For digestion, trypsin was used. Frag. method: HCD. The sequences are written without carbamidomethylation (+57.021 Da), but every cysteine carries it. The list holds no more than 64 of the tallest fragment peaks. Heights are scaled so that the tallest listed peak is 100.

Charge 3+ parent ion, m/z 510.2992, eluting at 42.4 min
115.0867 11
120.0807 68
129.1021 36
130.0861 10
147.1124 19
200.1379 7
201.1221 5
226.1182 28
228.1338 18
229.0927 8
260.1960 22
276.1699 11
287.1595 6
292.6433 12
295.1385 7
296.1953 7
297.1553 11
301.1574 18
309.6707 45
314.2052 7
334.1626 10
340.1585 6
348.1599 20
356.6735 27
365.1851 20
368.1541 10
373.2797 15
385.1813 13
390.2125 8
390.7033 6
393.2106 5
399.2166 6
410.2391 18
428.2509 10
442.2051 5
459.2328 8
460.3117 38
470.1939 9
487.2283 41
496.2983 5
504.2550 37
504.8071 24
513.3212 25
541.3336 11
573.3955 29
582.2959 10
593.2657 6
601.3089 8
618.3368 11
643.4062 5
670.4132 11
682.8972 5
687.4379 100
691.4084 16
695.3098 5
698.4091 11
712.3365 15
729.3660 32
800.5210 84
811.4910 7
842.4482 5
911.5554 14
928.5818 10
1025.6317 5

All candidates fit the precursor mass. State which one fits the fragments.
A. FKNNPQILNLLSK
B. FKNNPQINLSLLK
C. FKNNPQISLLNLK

Choose B, FKNNPQINLSLLK.

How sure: 0.99
Assignments: 147.1124 y1, 260.1960 y2, 373.2797 y3, 460.3117 y4, 573.3955 y5, 687.4379 y6, 800.5210 y7, 928.5818 y8, 1025.6317 y9, 513.3212 y9++, 691.4084 y12++, 276.1699 b2, 390.2125 b3, 504.2550 b4, 601.3089 b5, 301.1574 b5++, 729.3660 b6, 365.1851 b6++, 842.4482 b7, 129.1021 y1-H2O, 130.0861 y1-NH3, 670.4132 y6-NH3, 911.5554 y8-NH3, 504.8071 y9-NH3++, 487.2283 b4-NH3, 292.6433 b5-NH3++, 712.3365 b6-NH3, 356.6735 b6-NH3++, 200.1379 int IN-CO, 201.1221 int LS, 226.1182 int PQ, 228.1338 int IN, 229.0927 int NN, 296.1953 int LSL-H2O, 314.2052 int LSL, 340.1585 int NPQ, 428.2509 int INLS, 120.0807 imm. F